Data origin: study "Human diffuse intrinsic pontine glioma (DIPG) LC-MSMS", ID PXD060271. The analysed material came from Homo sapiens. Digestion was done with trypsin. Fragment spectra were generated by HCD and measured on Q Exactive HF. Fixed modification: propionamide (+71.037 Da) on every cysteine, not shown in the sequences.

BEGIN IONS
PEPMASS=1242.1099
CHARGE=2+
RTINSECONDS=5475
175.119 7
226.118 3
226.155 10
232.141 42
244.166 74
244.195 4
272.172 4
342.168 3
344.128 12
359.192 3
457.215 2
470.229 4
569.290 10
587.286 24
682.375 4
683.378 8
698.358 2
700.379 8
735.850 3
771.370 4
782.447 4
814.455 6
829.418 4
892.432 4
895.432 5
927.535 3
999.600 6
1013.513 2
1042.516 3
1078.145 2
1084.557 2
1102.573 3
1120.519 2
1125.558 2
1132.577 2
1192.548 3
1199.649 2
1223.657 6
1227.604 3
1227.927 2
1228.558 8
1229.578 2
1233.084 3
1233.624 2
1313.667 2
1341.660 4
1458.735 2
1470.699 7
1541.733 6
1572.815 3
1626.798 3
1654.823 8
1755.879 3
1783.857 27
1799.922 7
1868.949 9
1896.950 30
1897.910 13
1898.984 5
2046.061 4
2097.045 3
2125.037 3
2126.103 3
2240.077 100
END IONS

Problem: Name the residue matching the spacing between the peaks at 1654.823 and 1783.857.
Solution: Gap: 129.034 | Match: glutamate (E) | Residue mass: 129.043

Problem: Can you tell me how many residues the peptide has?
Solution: 21 residues in total.

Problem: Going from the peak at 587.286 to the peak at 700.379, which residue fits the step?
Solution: Delta = 113.093; match: leucine or isoleucine (L/I) (residue mass 113.084).

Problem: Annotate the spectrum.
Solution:
  226.16 y2-H2O
  244.17 y2
  342.17 y3-NH3
  344.13 int. PMD
  359.19 y3
  457.22 int. LPMD
  587.29 y5
  700.38 y6
  735.85 b12(2+)
  771.37 b13(2+)
  829.42 y7
  892.43 b15(2+)
  895.43 b7
  1013.51 y9
  1042.52 b8
  1120.52 b19(2+)
  1125.56 y10-NH3
  1228.56 b10
  1233.08 p-H2O(2+)
  1341.66 b11
  1470.70 b12
  1541.73 b13
  1654.82 b14
  1783.86 b15
  1868.95 a16
  1896.95 b16
  2097.05 a18
  2125.04 b18
  2240.08 b19

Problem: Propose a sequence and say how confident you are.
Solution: IREYFGEFGEIEAIELPMDPK [99%]

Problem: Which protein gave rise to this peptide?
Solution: Heterogeneous nuclear ribonucleoprotein A/B (HNRNPAB, Q99729), residues 170 to 190.

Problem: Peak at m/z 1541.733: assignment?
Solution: The peak at m/z 1541.733 belongs to b13, i.e. the first 13 residues (IREYFGEFGEIEA), charge 1+.